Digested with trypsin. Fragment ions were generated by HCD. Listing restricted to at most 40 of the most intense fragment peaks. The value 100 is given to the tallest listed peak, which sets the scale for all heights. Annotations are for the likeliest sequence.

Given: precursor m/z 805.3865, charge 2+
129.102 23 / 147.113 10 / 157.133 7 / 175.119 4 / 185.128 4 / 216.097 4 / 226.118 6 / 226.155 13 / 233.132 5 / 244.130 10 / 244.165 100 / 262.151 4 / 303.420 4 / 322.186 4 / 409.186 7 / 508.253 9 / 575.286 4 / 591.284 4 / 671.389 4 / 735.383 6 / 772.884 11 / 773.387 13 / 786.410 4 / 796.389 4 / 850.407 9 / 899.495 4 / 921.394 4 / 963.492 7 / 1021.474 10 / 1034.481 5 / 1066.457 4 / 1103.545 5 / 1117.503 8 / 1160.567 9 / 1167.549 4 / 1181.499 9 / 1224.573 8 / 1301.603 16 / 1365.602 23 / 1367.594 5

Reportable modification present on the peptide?
Yes, the peptide has oxidation on M7 and oxidation on M13.

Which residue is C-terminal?
R, that is, arginine.

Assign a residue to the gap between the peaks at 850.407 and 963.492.
Delta = 113.085; match: leucine or isoleucine (L/I) (residue mass 113.084).

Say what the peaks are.
175.119 -> y1, 262.151 -> y2, 409.186 -> y3, 508.253 -> y4, 735.383 -> y6, 773.387 -> parent-CH4SO²⁺, 786.410 -> y7-CH4SO, 796.389 -> parent-H2O²⁺, 850.407 -> y7, 899.495 -> y8-CH4SO, 963.492 -> y8, 1103.545 -> y10-CH4SO, 1160.567 -> y11-CH4SO, 1167.549 -> y10, 1224.573 -> y11

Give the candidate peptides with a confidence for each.
IGNTGGM[Oxidation]LDNIVM[Oxidation]SR
Confidence: very strong, 99%

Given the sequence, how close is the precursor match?
The expected m/z is 805.3873, making the error -1.0 ppm.

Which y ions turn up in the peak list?
y1, y2, y3, y4, y6, y7, y8, y10 and y11.

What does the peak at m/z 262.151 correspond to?
The peak at m/z 262.151 is assigned to y2, which represents the last 2 residues (SR), charge 1+.

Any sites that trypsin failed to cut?
None.